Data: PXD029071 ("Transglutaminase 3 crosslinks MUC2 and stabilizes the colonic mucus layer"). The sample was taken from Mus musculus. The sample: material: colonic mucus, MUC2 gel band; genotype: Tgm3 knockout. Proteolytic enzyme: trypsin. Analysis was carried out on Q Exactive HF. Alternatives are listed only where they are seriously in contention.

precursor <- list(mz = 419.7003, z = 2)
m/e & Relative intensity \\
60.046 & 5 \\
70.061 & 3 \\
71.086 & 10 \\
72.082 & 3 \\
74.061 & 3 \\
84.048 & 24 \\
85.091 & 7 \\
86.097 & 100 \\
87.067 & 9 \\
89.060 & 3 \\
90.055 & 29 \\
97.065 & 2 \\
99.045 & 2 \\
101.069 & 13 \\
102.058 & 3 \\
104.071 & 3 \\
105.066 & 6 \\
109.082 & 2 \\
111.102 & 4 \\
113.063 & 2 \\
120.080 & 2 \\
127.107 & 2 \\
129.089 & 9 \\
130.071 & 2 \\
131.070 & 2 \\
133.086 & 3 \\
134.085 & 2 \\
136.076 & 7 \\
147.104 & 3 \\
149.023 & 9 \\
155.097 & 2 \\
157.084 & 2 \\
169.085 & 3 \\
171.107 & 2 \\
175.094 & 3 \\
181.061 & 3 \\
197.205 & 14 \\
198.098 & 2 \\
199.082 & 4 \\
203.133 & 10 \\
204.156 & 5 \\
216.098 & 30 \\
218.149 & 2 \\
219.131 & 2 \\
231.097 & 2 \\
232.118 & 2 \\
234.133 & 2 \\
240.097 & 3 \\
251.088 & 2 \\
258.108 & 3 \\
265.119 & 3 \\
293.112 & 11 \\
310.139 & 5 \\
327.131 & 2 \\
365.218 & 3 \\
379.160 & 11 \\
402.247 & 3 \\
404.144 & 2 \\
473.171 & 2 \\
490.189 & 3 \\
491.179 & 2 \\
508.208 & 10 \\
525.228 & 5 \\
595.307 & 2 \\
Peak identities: y1 at 90.055 | b2 at 216.098 | b3 at 379.160 | b4 at 508.208 | b4-H2O at 490.189 | b4-NH3 at 491.179 | internal-EQ-H2O at 240.097 | internal-EQ at 258.108 | internal-YE-CO at 265.119 | internal-YE at 293.112 | imm. L/I at 86.097 | imm. Q at 101.069 | imm. Y at 136.076
Top hit: SQYEQLA [85%]
Formula: C36H55N9O14; Bond coverage: 4 of 6; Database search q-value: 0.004; Protein match: Keratin, type I cytoskeletal 10 (KRT10, P13645); Organism: Homo sapiens; Neutral mass: 837.386 Da; Termini: one end was not made by the enzyme